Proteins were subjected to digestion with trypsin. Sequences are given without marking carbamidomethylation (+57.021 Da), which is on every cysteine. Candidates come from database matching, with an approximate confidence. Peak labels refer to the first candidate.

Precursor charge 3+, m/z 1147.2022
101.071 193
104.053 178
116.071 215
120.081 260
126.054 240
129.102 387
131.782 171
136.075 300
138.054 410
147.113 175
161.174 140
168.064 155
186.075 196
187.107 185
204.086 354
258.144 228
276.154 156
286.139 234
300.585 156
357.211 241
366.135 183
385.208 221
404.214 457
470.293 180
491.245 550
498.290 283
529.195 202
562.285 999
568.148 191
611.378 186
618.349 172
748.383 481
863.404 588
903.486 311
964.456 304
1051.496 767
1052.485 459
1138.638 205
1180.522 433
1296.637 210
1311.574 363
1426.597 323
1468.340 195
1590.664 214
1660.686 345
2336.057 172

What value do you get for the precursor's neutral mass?
Using (m/z − 1.00728) × 3, the mass is 3438.585 Da.

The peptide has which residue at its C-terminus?
The residue is lysine (K).

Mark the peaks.
147.11 [y1 +K]; 276.15 [y2 +E]; 404.21 [y4 +GA]; 491.25 [y5 +S]; 562.29 [y6 +A]; 748.38 [y8 +SV]; 863.40 [y9 +D]; 964.46 [y10 +T]; 1051.50 [y11 +S]; 1180.52 [y12 +E]; 1311.57 [y13 +M]; 1426.60 [y14 +D]; 1660.69 [y16 +AY]; 286.14 [b3 +GLD]; 385.21 [b4 +V]; 498.29 [b5 +L]; 611.38 [b6 +L]; 903.49 [b8 +EY]; 129.10 [y1-18]; 258.14 [a3]; 357.21 [a4]; 470.29 [a5]; 187.11 [SV internal]; 101.07 [imm(Q)]; 104.05 [imm(M)]; 120.08 [imm(F)]; 136.08 [imm(Y)]

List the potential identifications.
GLDVLLEYLAFAQCSVAYDMESTDSVASGAEK [high]

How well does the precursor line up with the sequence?
The calculated m/z is 1147.2022, so the error is 0.0 ppm.

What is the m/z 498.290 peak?
The m/z 498.290 peak is b5, meaning the first 5 residues (GLDVL), charge 1+.

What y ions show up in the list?
y1, y2, y4, y5, y6, y8, y9, y10, y11, y12, y13, y14 and y16.

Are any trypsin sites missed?
Zero missed sites.